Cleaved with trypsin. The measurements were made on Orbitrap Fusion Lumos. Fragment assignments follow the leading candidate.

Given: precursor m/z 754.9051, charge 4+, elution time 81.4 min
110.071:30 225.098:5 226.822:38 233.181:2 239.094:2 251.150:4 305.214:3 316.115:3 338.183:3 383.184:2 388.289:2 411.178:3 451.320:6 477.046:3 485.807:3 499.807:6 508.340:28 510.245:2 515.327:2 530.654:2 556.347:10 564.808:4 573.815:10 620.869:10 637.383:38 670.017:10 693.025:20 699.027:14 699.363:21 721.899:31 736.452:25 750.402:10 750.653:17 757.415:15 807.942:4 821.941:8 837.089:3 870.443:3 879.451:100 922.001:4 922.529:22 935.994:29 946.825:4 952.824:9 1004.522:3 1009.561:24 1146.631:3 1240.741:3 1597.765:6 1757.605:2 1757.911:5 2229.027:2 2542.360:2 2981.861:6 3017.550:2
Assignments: 110.071: immonium H, 225.098: HS internal, 251.150: IH internal, 305.214: cleaved tag, 316.115: DAE internal, 338.183: IHS internal, 411.178: HSW internal, 451.320: y1, 499.807: b6²⁺, 508.340: y2, 510.245: HSWV internal, 515.327: b2-NH3, 556.347: b7²⁺, 564.808: y7-H2O²⁺, 573.815: y7²⁺, 620.869: b8²⁺, 637.383: y3, 670.017: b15³⁺, 699.027: b16³⁺, 699.363: b16³⁺ 13C, 721.899: b10²⁺, 736.452: y4, 750.402: parent-H2O⁴⁺, 750.653: parent-NH3⁴⁺, 757.415: b11²⁺, 821.941: b12²⁺, 837.089: b19³⁺, 870.443: b13-H2O²⁺, 879.451: b13²⁺, 922.529: y5, 935.994: b14²⁺, 1004.522: b15²⁺, 1009.561: y6, 1240.741: b8
Putative IDs:
1. [TMTpro]-ARPQQILESDAEDIHSWVEGK[TMTpro] | confident, 99%
Mods: a TMTpro tag on the N-terminus and a TMTpro tag on K21; Molecular formula: C120[13C]14H212N32[15N]4O42; Observed mass: 3015.591 Da